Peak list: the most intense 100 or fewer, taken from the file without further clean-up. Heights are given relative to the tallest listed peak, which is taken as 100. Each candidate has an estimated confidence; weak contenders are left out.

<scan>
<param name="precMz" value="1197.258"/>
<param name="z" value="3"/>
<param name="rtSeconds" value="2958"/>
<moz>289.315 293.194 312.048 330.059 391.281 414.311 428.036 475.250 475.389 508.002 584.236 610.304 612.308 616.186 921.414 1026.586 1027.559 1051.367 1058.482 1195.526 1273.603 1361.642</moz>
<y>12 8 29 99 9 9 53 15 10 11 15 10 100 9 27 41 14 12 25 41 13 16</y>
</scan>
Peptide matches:
1. KVTIAELDGVKPLLITGADDDDDHHGHDHGAAEK [0.60]
Peak labels:
- 612.308: y6
- 1195.526: y11
- 1026.586: b10
- 921.414: y9
- 1058.482: y10
- 475.250: y5
- 1273.603: y24-H2O(2+)

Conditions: Runs appear to be phosphoproteomic analyses (HAMMOC phosphopeptide enrichment) of Klebsiella pneumoniae and a magA-related sample. Protease used: trypsin.